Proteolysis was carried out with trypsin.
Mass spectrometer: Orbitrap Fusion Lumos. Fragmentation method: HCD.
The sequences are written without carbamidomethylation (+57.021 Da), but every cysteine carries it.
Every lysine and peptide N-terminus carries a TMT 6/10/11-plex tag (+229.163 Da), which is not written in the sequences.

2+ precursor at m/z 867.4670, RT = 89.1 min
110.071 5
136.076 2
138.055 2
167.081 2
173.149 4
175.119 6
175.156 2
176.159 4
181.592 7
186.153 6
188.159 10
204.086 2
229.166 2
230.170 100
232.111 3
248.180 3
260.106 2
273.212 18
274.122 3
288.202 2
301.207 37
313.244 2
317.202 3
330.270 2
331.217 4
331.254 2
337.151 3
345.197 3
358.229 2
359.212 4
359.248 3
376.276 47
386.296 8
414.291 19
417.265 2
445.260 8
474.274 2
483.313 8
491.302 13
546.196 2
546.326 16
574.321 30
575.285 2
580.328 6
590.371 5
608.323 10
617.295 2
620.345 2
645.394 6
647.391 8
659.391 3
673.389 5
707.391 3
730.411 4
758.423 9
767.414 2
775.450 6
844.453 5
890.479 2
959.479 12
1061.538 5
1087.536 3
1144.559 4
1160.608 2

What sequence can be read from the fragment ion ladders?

Charge 2+ and m/z 867.4670 put the neutral mass of the precursor at 1732.919 Da.

The y-ion series, read from the C-terminus, with a start of 19.018 (water plus a proton):
y1 376.276: +357.258 = K(+229.16)
y2 491.302: +115.026 = D
y3 590.371: +99.069 = V
y4 647.391: +57.020 = G
y5 775.450: +128.059 = Q
y6 890.479: +115.029 = D
y8 1061.538: +171.059 = possibly G + N
y9 1160.608: +99.070 = V
Subtract the last y ion from the whole peptide (MH+): 573.32 = a gap of unknown composition

Beginning at a proton (1.007), read the b ions from the N-terminus:
b1 301.207: +300.200 = A with the terminal +229.16
b2 414.291: +113.084 = L/I
b3 574.321: +160.030 = C(+57.02)
b4 673.389: +99.068 = V
b5 730.411: +57.022 = G
b6 844.453: +114.042 = N
b7 959.479: +115.026 = D
b8 1087.536: +128.057 = Q
b9 1144.559: +57.023 = G
The whole peptide (MH+ - H2O) lies 571.36 above the last b ion, matching a gap of unknown composition

The peptide matched here is ALCVGNDQGVDK; its mass is calculated as 1732.918 Da. The mass differences alone cannot distinguish L from I.

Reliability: near certain, 99%
Interpreted peaks:
- tag ion, 230.170
- y1, 376.276
- b1, 301.207
- b3, 574.321
- b2, 414.291
- a1, 273.212
- a3, 546.326
- y2, 491.302
- b7, 959.479
- y5-NH3, 758.423
- a2, 386.296
- y4, 647.391
- a4, 645.394
- y5, 775.450
- b4, 673.389
- b6, 844.453
- y8, 1061.538
- y3, 590.371
- b9, 1144.559
- b5, 730.411
- int. CV-CO, 232.111
- b8, 1087.536
- int. LC, 274.122
- y1-NH3, 359.248
- y9, 1160.608
- y2-NH3, 474.274
- int. CV, 260.106
- y6, 890.479